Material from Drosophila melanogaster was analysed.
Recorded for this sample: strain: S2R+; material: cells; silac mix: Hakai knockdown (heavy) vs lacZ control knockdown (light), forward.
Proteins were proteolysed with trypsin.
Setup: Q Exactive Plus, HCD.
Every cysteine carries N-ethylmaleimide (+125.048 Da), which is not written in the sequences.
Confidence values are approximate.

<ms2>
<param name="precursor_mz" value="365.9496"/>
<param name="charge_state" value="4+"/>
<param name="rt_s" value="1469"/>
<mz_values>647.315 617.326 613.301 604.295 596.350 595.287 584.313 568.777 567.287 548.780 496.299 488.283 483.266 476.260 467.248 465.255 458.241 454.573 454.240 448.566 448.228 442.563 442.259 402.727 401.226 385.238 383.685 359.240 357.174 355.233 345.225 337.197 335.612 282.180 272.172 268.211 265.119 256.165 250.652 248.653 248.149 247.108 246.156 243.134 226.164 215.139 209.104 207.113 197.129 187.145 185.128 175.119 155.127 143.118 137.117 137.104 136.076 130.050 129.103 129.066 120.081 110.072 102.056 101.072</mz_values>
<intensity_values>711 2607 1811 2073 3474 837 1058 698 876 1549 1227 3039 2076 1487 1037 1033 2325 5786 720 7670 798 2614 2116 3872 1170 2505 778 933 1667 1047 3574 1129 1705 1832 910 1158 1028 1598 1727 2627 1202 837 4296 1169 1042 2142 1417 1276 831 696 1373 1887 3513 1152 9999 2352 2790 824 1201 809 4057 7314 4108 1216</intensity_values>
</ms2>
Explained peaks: imm(Q) at 101.072, imm(E) at 102.056, imm(H) at 110.072, imm(Y) at 136.076, y1-H2O at 137.117, y1 at 155.127, y2 at 226.164, y3-NH3 at 337.197, y7++ at 402.727, y11+++ at 454.573, y8-H2O++ at 458.241, y4-H2O at 465.255, y8++ at 467.248, y4 at 483.266, y9++ at 548.780, y5 at 596.350, y10-H2O++ at 604.295, y10++ at 613.301
Matches:
#1 VK(+8)EYEAHIEQAK(+8) (prob. 0.99)
Theoretical neutral mass: 1459.7642 Da
Matched intensity: 42%
Bond coverage: 9 of 11
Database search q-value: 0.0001
Precursor neutral mass: 1459.769 Da